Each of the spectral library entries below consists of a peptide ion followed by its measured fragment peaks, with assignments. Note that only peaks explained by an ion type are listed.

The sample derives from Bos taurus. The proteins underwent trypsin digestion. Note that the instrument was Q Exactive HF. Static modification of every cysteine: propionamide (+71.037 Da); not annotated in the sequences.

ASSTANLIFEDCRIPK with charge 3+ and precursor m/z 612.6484
129.102 999 y1-18
130.085 316 y1-17
131.082 610 a2
147.113 489 y1
159.077 537 b2
244.165 598 y2
299.171 426 internal ANL
539.774 379 y8^2
596.307 519 y9^2
709.871 528 y11^2
745.393 499 y12^2
802.415 243 y6
839.433 537 y14^2
839.928 612 y14^2 M+1
931.470 418 y7
1078.547 968 y8
1191.611 391 y9
Estimated confidence: secure

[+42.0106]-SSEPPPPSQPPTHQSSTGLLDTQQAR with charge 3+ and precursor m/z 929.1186
195.113 123 internal PP
199.071 250 b2-18
217.082 106 b2
314.137 37 internal SEP
328.113 165 b3-18
346.124 155 b3
410.203 40 internal PPSQ
443.178 53 b4
507.255 65 internal PPPSQ
586.298 62 y5-17
603.320 197 y5
604.314 177 internal PPPPSQ
693.859 30 y13-18^2
702.848 29 y13^2
718.350 145 y6
771.396 35 y14^2
814.079 493 y23^3
814.412 999 y7-17
831.433 136 y7
918.963 280 y17^2
974.486 65 y18-17^2
1001.529 155 y9
1075.031 119 y20^2
1102.586 107 y10
1114.552 35 y21-18^2
1115.063 85 y21-17^2
1123.565 406 y21^2
1124.060 630 y21^2 M+1
1163.576 31 y22-17^2
1172.100 344 y22^2
1172.588 566 y11-17
1189.612 85 y11
1220.621 290 y23^2
1276.651 229 y12
1404.700 46 y13
Estimated confidence: secure

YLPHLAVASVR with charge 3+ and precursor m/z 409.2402
86.097 565 imm L/I
110.071 137 imm H
136.076 999 imm Y
175.119 86 y1
235.119 513 internal PH
249.159 490 a2
322.187 104 internal HLA
426.755 214 y8^2
432.256 184 y4
475.279 180 y9^2
531.320 74 y5
602.359 286 y6
715.449 371 y7
Estimated confidence: secure

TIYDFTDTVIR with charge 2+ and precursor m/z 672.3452
120.081 68 imm F
136.076 197 imm Y
158.092 15 y1-17
175.119 129 y1
187.144 999 a2
197.128 10 b2-18
201.124 11 internal TV
215.139 284 b2
249.122 14 internal FT
251.103 40 internal YD-28
279.098 65 internal YD
288.203 23 y2
387.271 17 y3
488.319 96 y4
493.229 12 b4
603.346 71 y5
704.393 124 y6
833.453 11 y7-18
851.462 193 y7
966.490 193 y8
1111.550 17 y9-18
1129.553 441 y9
Estimated confidence: secure

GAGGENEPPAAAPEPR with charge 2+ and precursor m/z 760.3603
244.093 87 internal EN
272.171 167 y2
301.114 32 internal GEN
453.246 274 y9^2
469.167 85 b6-17
498.266 132 y4
569.302 164 y5
597.224 51 b7-18
598.212 127 b7-17
615.233 99 b7
640.338 89 y6
808.429 165 y8
905.483 999 y9
1016.509 32 y10-18
1034.525 84 y10
1148.563 60 y11
Estimated confidence: secure